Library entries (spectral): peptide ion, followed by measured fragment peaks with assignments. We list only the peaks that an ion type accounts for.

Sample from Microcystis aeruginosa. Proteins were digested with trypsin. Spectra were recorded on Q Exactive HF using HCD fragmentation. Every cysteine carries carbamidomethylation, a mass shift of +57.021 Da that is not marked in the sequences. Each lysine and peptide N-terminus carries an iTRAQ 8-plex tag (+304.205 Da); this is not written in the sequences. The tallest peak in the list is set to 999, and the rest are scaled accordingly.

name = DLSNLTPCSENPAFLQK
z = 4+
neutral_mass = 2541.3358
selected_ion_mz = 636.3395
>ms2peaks
1. 141.102 / 78 = internal PA-CO
2. 169.097 / 116 = internal PA
3. 215.139 / 66 = internal LT
4. 230.095 / 176 = internal PC-CO
5. 258.090 / 329 = internal PC
6. 305.207 / 294 = intact tag
7. 345.122 / 101 = internal PCS
8. 420.233 / 607 = b1+
9. 451.313 / 685 = y1+
10. 505.324 / 56 = a2+
11. 533.317 / 248 = b2+
12. 561.358 / 107 = y2-H2O+
13. 562.344 / 315 = y2-NH3+
14. 579.370 / 289 = y2+
15. 588.206 / 381 = internal PCSEN
16. 602.338 / 186 = b3-H2O+
17. 620.349 / 148 = b3+
18. 692.454 / 282 = y3+
19. 706.395 / 82 = a4+
20. 716.381 / 125 = b4-H2O+
21. 734.391 / 999 = b4+
22. 819.479 / 93 = a5+
23. 839.522 / 193 = y4+
24. 847.474 / 264 = b5+
25. 930.512 / 113 = b6-H2O+
26. 948.524 / 156 = b6+
27. 1007.610 / 207 = y6+
$$$$
How sure: 0.99